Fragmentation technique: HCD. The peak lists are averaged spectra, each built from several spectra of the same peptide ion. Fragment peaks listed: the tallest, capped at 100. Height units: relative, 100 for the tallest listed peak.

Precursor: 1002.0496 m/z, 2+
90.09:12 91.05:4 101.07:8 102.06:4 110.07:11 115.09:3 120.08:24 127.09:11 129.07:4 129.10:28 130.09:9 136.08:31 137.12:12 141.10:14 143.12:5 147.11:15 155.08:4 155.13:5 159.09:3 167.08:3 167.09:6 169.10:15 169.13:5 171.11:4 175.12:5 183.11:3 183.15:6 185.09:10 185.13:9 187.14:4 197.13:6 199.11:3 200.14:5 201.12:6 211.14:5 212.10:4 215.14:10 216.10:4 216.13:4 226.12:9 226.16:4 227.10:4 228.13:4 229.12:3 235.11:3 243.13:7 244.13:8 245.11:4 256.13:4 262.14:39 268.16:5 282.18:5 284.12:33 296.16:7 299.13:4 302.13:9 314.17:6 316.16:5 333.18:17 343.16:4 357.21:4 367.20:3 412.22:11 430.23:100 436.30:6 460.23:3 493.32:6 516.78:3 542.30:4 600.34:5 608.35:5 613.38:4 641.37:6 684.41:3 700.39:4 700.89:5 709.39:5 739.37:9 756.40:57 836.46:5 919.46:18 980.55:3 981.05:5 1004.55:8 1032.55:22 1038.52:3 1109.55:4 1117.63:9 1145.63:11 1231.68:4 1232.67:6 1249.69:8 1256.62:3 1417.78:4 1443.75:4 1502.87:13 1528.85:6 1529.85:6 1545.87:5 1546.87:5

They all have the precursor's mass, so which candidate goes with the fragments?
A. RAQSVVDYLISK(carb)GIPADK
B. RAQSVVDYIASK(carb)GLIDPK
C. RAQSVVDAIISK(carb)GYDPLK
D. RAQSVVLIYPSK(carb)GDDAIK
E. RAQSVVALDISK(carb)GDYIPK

Choose A, RAQSVVDYLISK(carb)GIPADK. Matched b and y fragment ions: 13 for A, 7 for B, 4 for C, 4 for D and 3 for E.

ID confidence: 99%
Ion assignments: 101.07 imm(Q), 129.10 y1-H2O, 130.09 y1-NH3, 136.08 imm(Y), 141.10 internal-PA-CO, 143.12 internal-GI-CO, 147.11 y1, 169.10 internal-PA, 171.11 internal-GI, 183.11 internal-IS-H2O, 183.15 internal-IP-CO, 201.12 internal-IS, 211.14 internal-IP, 216.10 internal-QS, 244.13 y2-H2O, 245.11 y2-NH3, 262.14 y2, 268.16 internal-GIP, 282.18 internal-IPA, 284.12 internal-PAD, 314.17 internal-VVD, 316.16 internal-SK(carb)G, 333.18 y3, 412.22 y4-H2O, 430.23 y4, 516.78 b9++, 542.30 b5, 600.34 y6, 613.38 a6, 641.37 b6, 739.37 b7-NH3, 756.40 b7, 919.46 b8, 1004.55 a9, 1032.55 b9, 1117.63 a10, 1145.63 b10, 1232.67 b11, 1443.75 b13-NH3